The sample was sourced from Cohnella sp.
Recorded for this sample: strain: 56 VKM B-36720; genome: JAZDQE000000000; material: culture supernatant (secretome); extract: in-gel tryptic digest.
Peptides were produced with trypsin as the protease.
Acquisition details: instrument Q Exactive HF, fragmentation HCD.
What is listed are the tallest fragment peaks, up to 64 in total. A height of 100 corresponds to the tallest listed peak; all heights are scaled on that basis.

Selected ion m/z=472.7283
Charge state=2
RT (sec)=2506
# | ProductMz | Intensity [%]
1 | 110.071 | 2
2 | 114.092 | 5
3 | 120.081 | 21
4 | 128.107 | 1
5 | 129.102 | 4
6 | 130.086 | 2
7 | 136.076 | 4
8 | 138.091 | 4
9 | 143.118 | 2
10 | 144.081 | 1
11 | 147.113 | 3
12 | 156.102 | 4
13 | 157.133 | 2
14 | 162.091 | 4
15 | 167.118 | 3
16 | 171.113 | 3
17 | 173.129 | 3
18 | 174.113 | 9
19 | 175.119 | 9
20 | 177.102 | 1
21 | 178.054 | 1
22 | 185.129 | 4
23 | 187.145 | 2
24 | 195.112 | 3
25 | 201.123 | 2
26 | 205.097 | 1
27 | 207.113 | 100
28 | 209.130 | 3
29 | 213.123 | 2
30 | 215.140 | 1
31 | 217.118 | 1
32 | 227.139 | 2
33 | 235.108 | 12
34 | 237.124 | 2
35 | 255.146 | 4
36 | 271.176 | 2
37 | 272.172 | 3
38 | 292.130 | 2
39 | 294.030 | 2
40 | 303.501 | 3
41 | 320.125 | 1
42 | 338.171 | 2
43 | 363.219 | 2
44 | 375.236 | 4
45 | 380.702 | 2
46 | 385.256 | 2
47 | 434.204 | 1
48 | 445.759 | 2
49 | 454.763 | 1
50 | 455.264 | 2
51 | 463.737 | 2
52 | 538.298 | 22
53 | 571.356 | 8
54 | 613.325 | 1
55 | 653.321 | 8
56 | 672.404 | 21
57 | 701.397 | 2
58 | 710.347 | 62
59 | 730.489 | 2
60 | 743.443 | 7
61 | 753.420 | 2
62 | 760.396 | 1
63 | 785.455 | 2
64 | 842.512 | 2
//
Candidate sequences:
  SFGDYSIR	firm
Cleavages seen: 5 of 7
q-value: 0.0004
Protein: Flagellar hook-associated protein 1 (flgK, A0ABT6TVU5)
Position in protein: 91-98
Stretches of unproven order: S1-F2, S6-I7
Labelled peaks: 120.08 immonium F; 136.08 immonium Y; 173.13 internal SI-CO; 175.12 y(1); 177.10 internal FG-CO; 201.12 internal SI; 205.10 internal FG; 207.11 a(2); 235.11 b(2); 271.18 y(2)-NH3; 292.13 b(3); 320.13 internal FGD; 375.24 y(3); 538.30 y(4); 653.32 y(5); 710.35 y(6)